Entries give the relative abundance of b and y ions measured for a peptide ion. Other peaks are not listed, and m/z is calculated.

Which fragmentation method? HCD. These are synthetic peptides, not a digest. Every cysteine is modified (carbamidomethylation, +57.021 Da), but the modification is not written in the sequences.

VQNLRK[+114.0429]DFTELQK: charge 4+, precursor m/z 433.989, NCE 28
• 147.11=52 (y1)
• 194.63=3 (y3++)
• 228.13=56 (b2)
• 275.17=28 (y2)
• 309.68=9 (y5++)
• 323.51=2 (b7+++)
• 342.18=5 (b3)
• 372.54=6 (b8+++)
• 383.21=10 (y6++)
• 388.26=78 (y3)
• 406.22=8 (b9+++)
• 449.23=7 (b10+++)
• 464.59=7 (y10+++)
• 484.77=9 (b7++)
• 502.61=18 (y11+++)
• 517.30=100 (y4)
• 545.29=27 (y12+++)
• 558.30=7 (b8++)
• 561.79=5 (y8++)
• 608.83=8 (b9++)
• 618.35=76 (y5)
• 639.84=26 (y9++)
• 673.35=12 (b10++)
• 696.39=46 (y10++)
• 753.41=21 (y11++)
• 765.41=31 (y6)
• 880.44=10 (y7)

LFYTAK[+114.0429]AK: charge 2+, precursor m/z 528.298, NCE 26
• 147.11=2 (y1)
• 218.15=2 (y2)
• 261.16=36 (b2)
• 398.22=9 (y6++)
• 424.22=4 (b3)
• 460.29=7 (y3)
• 471.76=4 (y7++)
• 525.27=2 (b4)
• 531.32=17 (y4)
• 632.37=34 (y5)
• 795.44=100 (y6)
• 942.50=17 (y7)

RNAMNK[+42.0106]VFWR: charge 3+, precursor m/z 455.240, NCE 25
• 175.12=6 (y1)
• 254.64=8 (y3++)
• 304.17=2 (y4++)
• 342.19=11 (b3)
• 361.20=16 (y2)
• 379.19=69 (b6++)
• 389.22=3 (y5++)
• 446.25=2 (y6++)
• 473.23=11 (b4)
• 508.27=100 (y3)
• 587.27=11 (b5)
• 604.31=58 (y9++)
• 607.34=42 (y4)
• 757.38=28 (b6)
• 777.44=6 (y5)
• 856.45=6 (b7)
• 891.48=4 (y6)

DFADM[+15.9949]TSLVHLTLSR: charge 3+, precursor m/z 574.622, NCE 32
• 175.12=11 (y1)
• 262.15=11 (y2)
• 263.10=85 (b2)
• 334.14=9 (b3)
• 363.72=30 (y6++)
• 375.24=12 (y3)
• 413.25=10 (y7++)
• 449.17=3 (b4)
• 469.79=9 (y8++)
• 476.28=48 (y4)
• 513.31=31 (y9++)
• 563.83=42 (y10++)
• 589.37=53 (y5)
• 596.20=1 (b5)
• 637.35=42 (y11++)
• 694.86=57 (y12++)
• 726.43=100 (y6)
• 730.38=78 (y13++)
• 825.49=53 (y7)
• 938.58=22 (y8)
• 1025.61=26 (y9)
• 1126.66=18 (y10)

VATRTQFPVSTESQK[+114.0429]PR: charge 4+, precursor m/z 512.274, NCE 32
• 171.11=24 (b2)
• 175.12=11 (y1)
• 272.17=85 (y2)
• 329.19=13 (b6++)
• 365.20=8 (y5++)
• 402.72=13 (b7++)
• 428.26=6 (b4)
• 451.25=26 (b8++)
• 480.25=13 (y7++)
• 514.31=51 (y3)
• 621.83=29 (y10++)
• 642.37=38 (y4)
• 657.37=71 (b6)
• 729.40=100 (y5)
• 804.44=66 (b7)
• 858.44=33 (y6)
• 901.49=10 (b8)
• 959.49=31 (y7)
• 1000.56=13 (b9)
• 1046.52=85 (y8)
• 1145.59=11 (y9)

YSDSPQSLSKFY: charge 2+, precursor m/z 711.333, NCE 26
• 182.08=48 (y1)
• 251.10=89 (b2)
• 329.15=100 (y2)
• 366.13=52 (b3)
• 453.16=73 (b4)
• 457.24=40 (y3)
• 485.26=69 (y8++)
• 528.77=13 (y9++)
• 544.28=59 (y4)
• 547.26=8 (b10++)
• 550.21=5 (b5)
• 586.29=3 (y10++)
• 620.80=34 (b11++)
• 629.80=7 (y11++)
• 657.36=15 (y5)
• 678.27=16 (b6)
• 744.39=32 (y6)
• 765.30=6 (b7)
• 872.45=7 (y7)
• 878.39=17 (b8)
• 965.42=11 (b9)
• 969.50=83 (y8)
• 1056.54=25 (y9)
• 1093.52=20 (b10)
• 1171.56=39 (y10)
• 1240.58=15 (b11)
• 1258.59=28 (y11)

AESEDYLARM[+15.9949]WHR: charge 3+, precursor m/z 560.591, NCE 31
• 175.12=10 (y1)
• 201.09=30 (b2)
• 288.12=2 (b3)
• 436.72=5 (y6++)
• 493.26=4 (y7++)
• 574.79=17 (y8++)
• 632.31=15 (y9++)
• 696.83=11 (y10++)
• 740.34=100 (y11++)
• 804.86=9 (y12++)

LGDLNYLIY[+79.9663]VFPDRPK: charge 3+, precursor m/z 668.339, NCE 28
• 147.11=2 (y1)
• 171.11=11 (b2)
• 244.17=2 (y2)
• 286.14=27 (b3)
• 306.68=26 (y5++)
• 380.21=8 (y6++)
• 399.22=2 (b4)
• 400.27=8 (y3)
• 513.27=2 (b5)
• 515.29=7 (y4)
• 551.26=6 (y8++)
• 607.80=9 (y9++)
• 612.35=100 (y5)
• 664.34=10 (y10++)
• 676.33=8 (b6)
• 745.88=12 (y11++)
• 759.41=32 (y6)
• 789.41=9 (b7)
• 802.90=10 (y12++)
• 858.48=15 (y7)
• 902.50=13 (b8)
• 916.95=8 (y14++)
• 945.46=22 (y15++)
• 1101.51=27 (y8)
• 1145.53=9 (b9)
• 1214.60=17 (y9)
• 1244.60=6 (b10)
• 1327.68=6 (y10)

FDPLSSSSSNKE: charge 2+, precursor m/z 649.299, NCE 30
• 148.06=3 (y1)
• 263.10=17 (b2)
• 276.16=5 (y2)
• 360.16=6 (b3)
• 390.20=3 (y3)
• 473.24=3 (b4)
• 477.23=4 (y4)
• 518.25=100 (y10++)
• 560.27=3 (b5)
• 564.26=5 (y5)
• 575.76=1 (y11++)
• 651.29=8 (y6)
• 738.33=16 (y7)
• 825.36=56 (y8)
• 938.44=14 (y9)
• 1035.50=30 (y10)
• 1150.52=2 (y11)

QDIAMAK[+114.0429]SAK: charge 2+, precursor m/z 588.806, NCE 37
• 147.11=28 (y1)
• 218.15=18 (y2)
• 244.09=69 (b2)
• 305.18=53 (y3)
• 357.18=22 (b3)
• 428.21=3 (b4)
• 547.32=46 (y4)
• 618.36=83 (y5)
• 749.40=88 (y6)
• 820.43=100 (y7)
• 933.52=28 (y8)
• 1030.50=3 (b9)
• 1048.55=11 (y9)

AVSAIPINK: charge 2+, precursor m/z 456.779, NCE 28
• 147.11=3 (y1)
• 171.11=33 (b2)
• 258.14=6 (b3)
• 261.16=16 (y2)
• 292.69=2 (y5++)
• 329.18=5 (b4)
• 374.24=2 (y3)
• 442.27=2 (b5)
• 471.29=100 (y4)
• 584.38=16 (y5)
• 655.41=10 (y6)
• 742.45=93 (y7)